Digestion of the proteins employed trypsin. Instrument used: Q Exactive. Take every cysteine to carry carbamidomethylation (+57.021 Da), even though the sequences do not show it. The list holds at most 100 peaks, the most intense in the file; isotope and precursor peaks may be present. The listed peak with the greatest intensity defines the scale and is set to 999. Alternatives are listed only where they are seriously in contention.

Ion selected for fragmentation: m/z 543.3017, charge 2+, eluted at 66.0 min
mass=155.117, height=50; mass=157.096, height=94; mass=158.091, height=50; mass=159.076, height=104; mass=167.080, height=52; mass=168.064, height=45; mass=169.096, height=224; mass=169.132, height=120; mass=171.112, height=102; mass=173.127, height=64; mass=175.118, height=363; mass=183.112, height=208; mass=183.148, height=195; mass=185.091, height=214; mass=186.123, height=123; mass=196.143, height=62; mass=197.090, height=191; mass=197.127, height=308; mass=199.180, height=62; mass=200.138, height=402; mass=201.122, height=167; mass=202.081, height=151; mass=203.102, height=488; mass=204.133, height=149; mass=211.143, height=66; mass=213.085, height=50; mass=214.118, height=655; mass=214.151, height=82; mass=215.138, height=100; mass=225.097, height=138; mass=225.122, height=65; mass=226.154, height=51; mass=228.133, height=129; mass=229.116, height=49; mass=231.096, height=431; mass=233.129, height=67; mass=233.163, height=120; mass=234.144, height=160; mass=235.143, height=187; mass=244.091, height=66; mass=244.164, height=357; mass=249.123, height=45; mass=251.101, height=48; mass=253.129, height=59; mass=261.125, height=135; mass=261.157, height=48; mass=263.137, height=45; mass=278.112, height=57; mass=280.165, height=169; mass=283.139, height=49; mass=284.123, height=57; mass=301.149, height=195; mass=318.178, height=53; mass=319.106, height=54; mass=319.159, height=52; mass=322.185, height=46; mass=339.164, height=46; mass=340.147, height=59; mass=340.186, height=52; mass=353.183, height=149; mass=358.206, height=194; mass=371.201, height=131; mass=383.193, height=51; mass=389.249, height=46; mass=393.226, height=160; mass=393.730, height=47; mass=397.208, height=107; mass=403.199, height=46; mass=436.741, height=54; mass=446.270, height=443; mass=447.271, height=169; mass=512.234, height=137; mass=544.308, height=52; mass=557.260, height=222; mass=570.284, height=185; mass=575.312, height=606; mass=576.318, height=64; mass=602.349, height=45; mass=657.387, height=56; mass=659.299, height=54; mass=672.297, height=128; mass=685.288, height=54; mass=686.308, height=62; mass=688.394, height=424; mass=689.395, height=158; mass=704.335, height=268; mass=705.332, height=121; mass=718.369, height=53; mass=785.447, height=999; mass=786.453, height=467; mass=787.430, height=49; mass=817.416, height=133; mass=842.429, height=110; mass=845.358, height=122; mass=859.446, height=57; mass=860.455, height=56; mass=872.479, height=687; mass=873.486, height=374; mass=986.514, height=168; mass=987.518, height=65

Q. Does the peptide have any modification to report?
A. No reportable modification.

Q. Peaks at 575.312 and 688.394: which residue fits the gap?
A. The gap comes to 113.082. The residue that fits is leucine or isoleucine (L/I), residue mass 113.084.

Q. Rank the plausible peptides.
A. VNSPLEGTLR
Assignment confidence: very high

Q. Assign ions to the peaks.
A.
- y1-NH3, 158.091
- y1, 175.118
- a2, 186.123
- b2-NH3, 197.090
- b2, 214.118
- b3-H2O, 283.139
- b3-NH3, 284.123
- b3, 301.149
- int. PLE, 340.186
- y3, 389.249
- y7++, 393.226
- y7++ M+1, 393.730
- int. PLEG, 397.208
- y8++, 436.741
- y4, 446.270
- y4 M+1, 447.271
- y5, 575.312
- y5 M+1, 576.318
- y6, 688.394
- y6 M+1, 689.395
- y7, 785.447
- y7 M+1, 786.453
- y8, 872.479
- y8 M+1, 873.486
- y9, 986.514
- y9 M+1, 987.518

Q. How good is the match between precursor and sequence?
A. That is an error of +1.1 ppm, since the calculated m/z is 543.3011.

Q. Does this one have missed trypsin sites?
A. None present.

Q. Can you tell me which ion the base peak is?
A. That's y7 at m/z 785.447, in other words the last 7 residues (PLEGTLR), charge 1+.